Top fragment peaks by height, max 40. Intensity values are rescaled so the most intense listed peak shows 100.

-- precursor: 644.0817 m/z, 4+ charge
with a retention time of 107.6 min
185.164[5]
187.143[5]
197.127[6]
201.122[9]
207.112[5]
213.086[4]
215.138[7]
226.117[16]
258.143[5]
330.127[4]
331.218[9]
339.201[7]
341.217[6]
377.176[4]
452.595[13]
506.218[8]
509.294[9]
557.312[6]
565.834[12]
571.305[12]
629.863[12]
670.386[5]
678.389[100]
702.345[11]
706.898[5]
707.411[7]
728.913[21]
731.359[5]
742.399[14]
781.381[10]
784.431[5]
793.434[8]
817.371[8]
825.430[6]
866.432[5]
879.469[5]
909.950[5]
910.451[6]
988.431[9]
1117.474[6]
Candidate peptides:
1. KIEEAMDGNETPQLFTVLPERR 99%
Modified residues: none; Elemental formula: C111H181N31O37S; Theoretical neutral mass: 2572.2955 Da; Precursor mass error: +0.8 ppm; Intensity explained: 69%; Backbone bonds with an ion: 11 of 21; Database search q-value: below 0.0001; From protein: Splicing factor 3b, subunit 2 (SF3B2, A0A671VAC5); Position in protein: 756-777; Species: Sparus aurata; Measured neutral mass: 2572.298 Da
Peak identities: {"y2": 331.218, "y4": 557.312, "y8(2+)": 509.294, "y9(2+)": 565.834, "y10(2+)": 629.863, "y11(2+)": 678.389, "y11(3+)": 452.595, "y12(2+)": 728.913, "y13(2+)": 793.434, "b5": 571.305, "b6": 702.345, "b7": 817.371, "b9": 988.431, "b10": 1117.474, "y13-H2O(2+)": 784.431, "int(TV)": 201.122, "int(PQ)": 226.117, "int(EEA)": 330.127, "int(PQL)": 339.201}

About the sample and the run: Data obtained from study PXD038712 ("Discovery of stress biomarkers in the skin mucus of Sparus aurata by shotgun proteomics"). Sample: Sparus aurata. Sample details: material: skin mucus; treatment: hypoxia. The digesting enzyme was trypsin. Which instrument? Q Exactive.